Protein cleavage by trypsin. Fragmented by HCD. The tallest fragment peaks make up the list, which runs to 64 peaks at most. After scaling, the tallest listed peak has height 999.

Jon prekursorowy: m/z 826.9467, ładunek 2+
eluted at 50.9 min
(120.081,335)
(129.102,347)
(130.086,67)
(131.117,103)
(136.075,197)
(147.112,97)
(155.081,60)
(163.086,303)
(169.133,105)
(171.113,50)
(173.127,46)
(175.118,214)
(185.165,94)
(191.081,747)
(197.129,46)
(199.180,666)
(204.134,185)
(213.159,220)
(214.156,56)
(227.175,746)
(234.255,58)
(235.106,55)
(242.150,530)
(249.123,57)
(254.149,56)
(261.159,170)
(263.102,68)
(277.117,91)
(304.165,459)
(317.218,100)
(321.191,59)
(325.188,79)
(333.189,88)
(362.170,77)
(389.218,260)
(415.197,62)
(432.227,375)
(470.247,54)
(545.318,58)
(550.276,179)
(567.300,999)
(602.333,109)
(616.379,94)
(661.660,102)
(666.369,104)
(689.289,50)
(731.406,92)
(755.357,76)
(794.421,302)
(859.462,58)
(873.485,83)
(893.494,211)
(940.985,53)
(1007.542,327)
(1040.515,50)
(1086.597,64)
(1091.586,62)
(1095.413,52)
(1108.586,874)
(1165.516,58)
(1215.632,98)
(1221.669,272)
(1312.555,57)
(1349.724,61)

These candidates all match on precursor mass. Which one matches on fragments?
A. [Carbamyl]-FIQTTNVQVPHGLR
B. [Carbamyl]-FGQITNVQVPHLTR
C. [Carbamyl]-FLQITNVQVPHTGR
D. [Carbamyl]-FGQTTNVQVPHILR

Candidate C. How many b and y ions match? 6 for A, 2 for B, 16 for C and 2 for D.

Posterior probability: 0.99
Fragment ions:
ion	m/z
y1	175.118
y3	333.189
y4	470.247
y5	567.300
y6	666.369
y7	794.421
y8	893.494
y9	1007.542
y10	1108.586
y11	1221.669
y12	1349.724
b1	191.081
b2	304.165
b3	432.227
b7	859.462
b9	1086.597
y5-NH3	550.276
y11-H2O++	602.333
b3-NH3	415.197
a1	163.086
internal VP-CO	169.133
internal VP	197.129
internal LQ-CO	214.156
internal LQ	242.150
internal QVP	325.188
immonium F	120.081